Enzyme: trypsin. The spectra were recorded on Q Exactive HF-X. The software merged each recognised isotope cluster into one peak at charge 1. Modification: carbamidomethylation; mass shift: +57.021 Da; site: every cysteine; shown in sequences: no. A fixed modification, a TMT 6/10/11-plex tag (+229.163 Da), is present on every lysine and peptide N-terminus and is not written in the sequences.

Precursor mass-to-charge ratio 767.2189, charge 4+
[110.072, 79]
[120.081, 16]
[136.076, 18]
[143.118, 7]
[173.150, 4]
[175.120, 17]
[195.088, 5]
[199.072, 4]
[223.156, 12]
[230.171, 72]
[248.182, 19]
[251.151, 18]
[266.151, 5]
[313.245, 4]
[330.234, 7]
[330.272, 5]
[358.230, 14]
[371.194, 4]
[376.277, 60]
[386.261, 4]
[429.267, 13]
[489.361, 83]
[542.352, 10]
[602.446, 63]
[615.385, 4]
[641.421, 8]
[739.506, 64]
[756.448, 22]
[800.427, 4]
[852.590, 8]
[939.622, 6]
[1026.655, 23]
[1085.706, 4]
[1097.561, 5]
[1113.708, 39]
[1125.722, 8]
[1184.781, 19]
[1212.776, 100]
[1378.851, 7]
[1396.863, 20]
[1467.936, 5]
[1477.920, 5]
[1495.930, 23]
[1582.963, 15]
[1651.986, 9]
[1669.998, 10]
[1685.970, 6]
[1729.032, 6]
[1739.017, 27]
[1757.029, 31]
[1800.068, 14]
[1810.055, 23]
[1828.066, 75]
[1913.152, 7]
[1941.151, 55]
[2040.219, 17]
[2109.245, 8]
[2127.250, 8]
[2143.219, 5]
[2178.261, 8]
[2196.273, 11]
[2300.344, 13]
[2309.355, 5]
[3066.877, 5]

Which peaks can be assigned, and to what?
376.277 -> y1+ +K, 489.361 -> y2+ +L, 602.446 -> y3+ +L, 739.506 -> y4+ +H, 852.590 -> y5+ +L, 939.622 -> y6+ +S, 1026.655 -> y7+ +S, 1125.722 -> y8+ +V, 358.230 -> b1+ +Q, 429.267 -> b2+ +A, 542.352 -> b3+ +I, 641.421 -> b4+ +V, 756.448 -> b5+ +D, 1113.708 -> b6+ +K, 1212.776 -> b7+ +V, 1396.863 -> b9+ +PS, 1495.930 -> b10+ +V, 1582.963 -> b11+ +S, 1669.998 -> b12+ +S, 1757.029 -> b13+ +S, 1828.066 -> b14+ +A, 1941.151 -> b15+ +L, 2040.219 -> b16+ +V, 2127.250 -> b17+ +S, 1378.851 -> b9-H2O+, 1477.920 -> b10-H2O+, 1651.986 -> b12-H2O+, 1739.017 -> b13-H2O+, 1810.055 -> b14-H2O+, 2109.245 -> b17-H2O+, 2196.273 -> b18-H2O+, 2309.355 -> b19-H2O+, 330.234 -> a1+, 1085.706 -> a6+, 1184.781 -> a7+, 1467.936 -> a10+, 1729.032 -> a13+, 1800.068 -> a14+, 1913.152 -> a15+, 223.156 -> int LH-CO, 251.151 -> int LH, 371.194 -> int PSVS, 110.072 -> immonium H, 230.171 -> intact tag

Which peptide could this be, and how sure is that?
{"QAIVDKVPSVSSSALVSSLHLLK": 0.99}

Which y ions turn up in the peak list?
y1, y2, y3, y4, y5, y6, y7 and y8.

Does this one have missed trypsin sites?
The chain stayed uncut after K6, which makes 1.

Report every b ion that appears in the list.
b1, b2, b3, b4, b5, b6, b7, b9, b10, b11, b12, b13, b14, b15, b16 and b17.

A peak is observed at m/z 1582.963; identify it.
m/z 1582.963 corresponds to b11+, i.e. the first 11 residues (QAIVDKVPSVS), charge 1+.